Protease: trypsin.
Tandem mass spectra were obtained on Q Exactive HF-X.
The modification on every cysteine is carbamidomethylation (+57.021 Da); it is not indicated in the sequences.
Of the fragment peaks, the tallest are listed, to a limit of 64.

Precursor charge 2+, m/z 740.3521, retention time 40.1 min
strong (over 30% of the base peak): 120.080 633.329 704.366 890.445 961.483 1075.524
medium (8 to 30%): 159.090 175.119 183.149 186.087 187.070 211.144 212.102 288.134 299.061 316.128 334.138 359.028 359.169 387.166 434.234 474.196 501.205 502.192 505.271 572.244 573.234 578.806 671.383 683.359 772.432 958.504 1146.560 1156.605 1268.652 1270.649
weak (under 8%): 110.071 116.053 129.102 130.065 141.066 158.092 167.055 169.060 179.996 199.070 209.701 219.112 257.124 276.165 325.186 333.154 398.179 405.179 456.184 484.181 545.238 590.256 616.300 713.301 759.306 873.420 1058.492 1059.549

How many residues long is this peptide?
Residues: 14.

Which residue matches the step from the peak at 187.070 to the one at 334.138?
Spacing 147.068 -> phenylalanine (F), residue mass 147.068.

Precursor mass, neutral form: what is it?
The expression (m/z − 1.00728) × 2 evaluates to 1478.690 Da.

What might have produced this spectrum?
1) EGFANAWAQAGTTR (secure)

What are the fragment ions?
175.119 [y1], 276.165 [y2], 434.234 [y4], 505.271 [y5], 633.329 [y6], 704.366 [y7], 890.445 [y8], 961.483 [y9], 1075.524 [y10], 1146.560 [y11], 187.070 [b2], 334.138 [b3], 405.179 [b4], 590.256 [b6], 158.092 [y1-NH3], 616.300 [y6-NH3], 873.420 [y8-NH3], 1058.492 [y10-NH3], 169.060 [b2-H2O], 316.128 [b3-H2O], 387.166 [b4-H2O], 501.205 [b5-H2O], 502.192 [b5-NH3], 572.244 [b6-H2O], 759.306 [b7-NH3], 186.087 [int AN], 219.112 [int FA], 257.124 [int ANA], 333.154 [int FAN], 120.080 [immonium F], 159.090 [immonium W]

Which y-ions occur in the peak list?
y1, y2, y4, y5, y6, y7, y8, y9, y10 and y11.

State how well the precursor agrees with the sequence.
With a calculated m/z of 740.3524, the error comes to -0.4 ppm.

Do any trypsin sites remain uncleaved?
The peptide contains none.